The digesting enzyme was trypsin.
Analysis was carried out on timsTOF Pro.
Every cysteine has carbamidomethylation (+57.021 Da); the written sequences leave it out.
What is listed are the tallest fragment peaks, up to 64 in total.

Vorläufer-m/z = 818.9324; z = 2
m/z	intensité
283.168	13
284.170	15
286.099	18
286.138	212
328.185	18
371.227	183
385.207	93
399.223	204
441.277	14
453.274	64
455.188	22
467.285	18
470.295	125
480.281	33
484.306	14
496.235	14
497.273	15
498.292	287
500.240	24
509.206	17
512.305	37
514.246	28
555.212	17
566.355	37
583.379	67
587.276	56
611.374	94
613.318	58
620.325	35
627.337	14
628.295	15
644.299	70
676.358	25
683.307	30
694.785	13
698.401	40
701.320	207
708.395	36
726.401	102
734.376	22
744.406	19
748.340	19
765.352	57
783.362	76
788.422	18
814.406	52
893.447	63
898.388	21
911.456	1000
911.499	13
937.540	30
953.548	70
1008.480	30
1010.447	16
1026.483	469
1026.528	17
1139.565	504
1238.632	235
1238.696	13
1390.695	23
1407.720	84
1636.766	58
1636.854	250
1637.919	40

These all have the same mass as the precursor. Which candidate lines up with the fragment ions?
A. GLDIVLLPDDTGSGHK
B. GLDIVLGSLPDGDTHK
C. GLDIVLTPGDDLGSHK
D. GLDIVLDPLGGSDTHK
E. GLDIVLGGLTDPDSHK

Answer: D
A count of matched b and y ions gives 10 for A, 10 for B, 9 for C, 16 for D and 9 for E.

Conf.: firm, 99%
Peak labels:
mz,ion
284.170,y2
286.138,b3
328.185,int(DIV)
371.227,a4
399.223,b4
470.295,a5
480.281,b5-H2O
498.292,b5
500.240,y4
583.379,a6
587.276,y5
611.374,b6
644.299,y6
676.358,y13²⁺
683.307,y7-H2O
698.401,a7
701.320,y7
708.395,b7-H2O
726.401,b7
814.406,y8
893.447,y9-H2O
911.456,y9
1008.480,y10-H2O
1026.483,y10
1139.565,y11
1238.632,y12
1636.854,parent